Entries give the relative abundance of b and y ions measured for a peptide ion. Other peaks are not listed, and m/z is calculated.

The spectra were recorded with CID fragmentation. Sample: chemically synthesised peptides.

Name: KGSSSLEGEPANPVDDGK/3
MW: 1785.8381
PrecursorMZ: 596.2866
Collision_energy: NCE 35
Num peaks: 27
204.134 2 y2
315.658 10 y6++
319.161 2 y3
372.680 9 y7++
373.688 2 b8++
434.188 3 y4
438.209 20 b9++
456.725 100 y9++
486.735 7 b10++
521.246 1 y10++
522.254 19 b11++
533.257 2 y5
549.757 4 y11++
560.304 5 b6
579.275 27 b12++
627.802 1 b13++
630.309 28 y6
677.336 2 b14++
689.346 13 b7
744.352 16 y7
746.368 5 b8
792.363 3 b16++
815.389 3 y8
875.411 48 b9
912.442 28 y9
1043.500 5 b11
1157.543 2 b12

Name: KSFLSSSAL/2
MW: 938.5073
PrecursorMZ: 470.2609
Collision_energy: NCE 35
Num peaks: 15
203.139 7 y2
216.134 2 b2
290.171 14 y3
325.679 2 b6++
363.203 8 b3
377.203 7 y4
404.714 19 b8++
464.235 19 y5
476.287 9 b4
563.319 9 b5
577.319 11 y6
650.351 27 b6
724.388 4 y7
737.383 14 b7
808.420 100 b8

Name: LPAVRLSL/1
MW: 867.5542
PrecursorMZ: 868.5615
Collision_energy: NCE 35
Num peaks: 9
282.181 3 b3
381.250 6 b4
488.319 3 y4
537.351 42 b5
587.388 9 y5
650.435 9 b6
658.425 10 y6
737.467 34 b7
755.477 100 y7

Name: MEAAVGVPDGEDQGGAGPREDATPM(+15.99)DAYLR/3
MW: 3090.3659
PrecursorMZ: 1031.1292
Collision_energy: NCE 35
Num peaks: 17
332.127 1 b3
403.165 1 b4
502.233 2 b5
522.303 2 y4
559.254 3 b6
658.323 7 b7
804.378 1 y14++
897.907 2 b19++
960.947 4 y18++
1053.503 1 y9
1111.493 7 y21++
1217.532 100 y23++
1267.067 6 y24++
1295.577 39 y25++
1345.112 7 y26++
1380.630 2 y27++
1416.149 2 y28++

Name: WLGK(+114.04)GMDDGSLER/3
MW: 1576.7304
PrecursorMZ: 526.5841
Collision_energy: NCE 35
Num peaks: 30
175.119 2 y1
252.642 1 y4++
300.171 18 b2
304.162 7 y2
328.679 2 b5++
338.667 2 y6++
357.192 3 b3
394.200 4 b6++
396.180 2 y7++
417.246 11 y3
451.713 7 b7++
461.700 2 y8++
490.211 6 y9++
504.278 18 y4
509.227 20 b8++
537.737 2 b9++
561.299 15 y5
581.253 3 b10++
599.330 4 b4
611.280 41 y10++
637.795 2 b11++
639.791 100 y11++
656.351 2 b5
676.326 14 y6
696.333 20 y12++
702.317 3 b12++
787.392 4 b6
791.353 10 y7
902.419 2 b7
979.415 3 y9

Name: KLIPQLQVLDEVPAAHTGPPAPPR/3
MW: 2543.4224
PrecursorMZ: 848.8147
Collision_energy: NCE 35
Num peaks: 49
355.270 12 b3
369.224 6 y3
452.323 1 b4
460.800 3 b8++
465.251 2 y9++
500.770 2 y10++
517.342 1 b9++
536.288 2 y11++
537.314 2 y5
574.856 2 b10++
580.382 3 b5
584.815 38 y12++
634.367 28 y6
639.377 7 b11++
688.911 8 b12++
691.389 16 y7
693.466 4 b6
698.870 6 y14++
737.437 3 b13++
756.384 12 y15++
772.956 3 b14++
792.436 18 y8
808.475 6 b15++
812.926 6 y16++
821.524 10 b7
877.004 9 b16++
920.593 3 b8
926.489 6 y18++
927.528 10 b17++
929.495 13 y9
956.039 5 b18++
983.031 6 y19++
1000.532 4 y10
1004.565 2 b19++
1033.677 3 b9
1047.061 3 y20++
1071.569 3 y11
1088.610 18 b21++
1095.587 100 y21++
1148.704 11 b10
1152.129 10 y22++
1168.622 42 y12
1185.663 3 b23++
1208.671 14 y23++
1267.691 2 y13
1277.746 9 b11
1376.815 15 b12
1396.733 2 y14
1615.942 2 b15

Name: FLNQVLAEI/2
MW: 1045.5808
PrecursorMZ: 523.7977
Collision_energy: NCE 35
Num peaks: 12
261.160 75 b2
332.182 36 y3
375.203 6 b3
445.266 44 y4
503.261 11 b4
544.334 11 y5
602.330 36 b5
672.393 28 y6
715.414 67 b6
786.436 100 y7
899.520 3 y8
915.493 83 b8

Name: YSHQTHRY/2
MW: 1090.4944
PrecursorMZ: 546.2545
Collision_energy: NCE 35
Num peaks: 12
338.182 10 y2
352.677 1 y5++
388.162 7 b3
421.207 100 y6++
455.718 31 b7++
464.723 36 y7++
475.241 9 y3
516.220 13 b4
576.289 25 y4
617.268 6 b5
704.347 29 y5
841.406 3 y6

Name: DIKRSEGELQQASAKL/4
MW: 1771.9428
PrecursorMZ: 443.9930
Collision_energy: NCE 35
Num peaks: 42
132.102 3 y1
200.787 9 b5+++
209.637 3 y4++
229.118 9 b2
243.801 1 b6+++
245.155 5 y5++
257.161 1 b4++
260.197 5 y2
300.677 13 b5++
309.184 10 y6++
331.234 8 y3
343.517 3 b9+++
357.213 3 b3
365.198 4 b6++
373.214 3 y7++
386.203 100 b10+++
393.709 4 b7++
418.266 77 y4
428.890 40 b11+++
429.756 66 y8++
452.569 80 b12+++
458.230 11 b8++
472.920 2 y13+++
481.579 7 b13+++
489.303 46 y5
494.277 4 y9++
505.258 5 b14+++
513.314 2 b4
514.772 36 b9++
515.618 28 y14+++
522.788 23 y10++
547.957 13 b15+++
553.313 2 y15+++
578.801 81 b10++
587.309 12 y11++
600.346 22 b5
617.362 23 y6
630.825 2 y12++
642.831 35 b11++
678.349 5 b12++
721.865 2 b13++
757.384 10 b14++

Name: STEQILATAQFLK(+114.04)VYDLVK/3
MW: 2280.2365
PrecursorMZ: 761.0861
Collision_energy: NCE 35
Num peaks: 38
246.181 1 y2
318.130 3 b3
359.265 8 y3
368.716 2 y6++
446.188 11 b4
474.292 11 y4
489.785 18 y7++
546.327 14 y8++
559.272 24 b5
619.861 13 y9++
637.356 22 y5
672.356 18 b6
683.890 7 y10++
719.409 21 y11++
736.424 21 y6
743.393 21 b7
769.932 11 y12++
773.417 1 b13++
805.451 59 y13++
822.951 3 b14++
844.441 7 b8
861.993 100 y14++
904.483 2 b15++
915.478 4 b9
918.535 36 y15++
961.997 4 b16++
978.562 17 y7
982.564 24 y16++
1018.539 3 b17++
1043.537 3 b10
1047.086 64 y17++
1068.073 2 b18++
1091.646 6 y8
1097.609 2 y18++
1190.605 3 b11
1238.714 5 y9
1303.689 2 b12
1366.773 2 y10

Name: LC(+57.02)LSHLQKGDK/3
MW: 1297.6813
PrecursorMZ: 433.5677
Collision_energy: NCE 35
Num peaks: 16
147.113 2 y1
274.122 14 b2
319.161 1 y3
344.703 3 y6++
387.206 2 b3
413.233 6 y7++
426.723 2 b7++
447.256 3 y4
456.749 12 y8++
513.291 100 y9++
519.282 1 b9++
575.315 4 y5
576.795 11 b10++
593.306 61 y10++
611.297 2 b5
688.399 2 y6

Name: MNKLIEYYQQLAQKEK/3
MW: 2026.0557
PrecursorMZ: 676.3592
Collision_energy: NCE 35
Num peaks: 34
276.155 1 y2
365.202 6 b6++
374.186 7 b3
404.250 2 y3
422.748 1 y7++
446.733 2 b7++
487.270 8 b4
528.265 1 b8++
532.309 3 y4
568.309 4 y9++
592.294 2 b9++
600.354 6 b5
603.346 12 y5
649.841 21 y10++
656.324 2 b10++
712.866 2 b11++
714.362 13 y11++
716.430 8 y6
729.396 29 b6
748.384 2 b12++
770.904 26 y12++
812.414 2 b13++
827.446 100 y13++
844.489 6 y7
876.461 8 b14++
891.493 2 y14++
892.460 9 b7
940.982 7 b15++
948.515 16 y15++
972.547 3 y8
1055.523 3 b8
1135.611 2 y9
1183.582 1 b9
1298.674 1 y10

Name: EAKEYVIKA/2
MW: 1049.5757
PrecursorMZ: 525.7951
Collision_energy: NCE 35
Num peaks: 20
201.087 18 b2
215.655 4 y4++
218.150 12 y2
297.186 1 y5++
311.148 3 b5++
329.182 3 b3
331.234 5 y3
360.682 2 b6++
417.224 5 b7++
425.755 17 y7++
430.302 5 y4
458.225 17 b4
461.274 26 y8++
481.271 100 b8++
593.366 7 y5
720.356 5 b6
722.408 9 y6
833.440 17 b7
850.503 5 y7
961.535 1 b8

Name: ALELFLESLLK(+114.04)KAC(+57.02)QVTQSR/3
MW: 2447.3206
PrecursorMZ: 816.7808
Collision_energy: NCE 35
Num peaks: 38
262.151 5 y2
314.171 14 b3
359.696 2 y6++
390.210 12 y3
427.255 9 b4
439.711 6 y7++
475.230 2 y8++
491.257 28 y4
574.324 18 b5
590.326 21 y5
660.346 38 y10++
686.398 5 b11++
687.408 14 b6
716.888 47 y11++
718.384 53 y6
773.430 18 y12++
785.964 27 b13++
865.979 10 b14++
878.415 55 y7
881.467 53 y14++
903.482 8 b8
930.008 21 b15++
938.009 100 y15++
949.452 25 y8
979.543 5 b16++
1011.544 100 y16++
1016.566 12 b9
1030.066 8 b17++
1068.086 53 y17++
1077.547 1 y9
1094.096 4 b18++
1129.650 25 b10
1132.607 40 y18++
1137.612 10 b19++
1189.149 5 y19++
1319.685 5 y10
1371.788 4 b11
1570.920 1 b13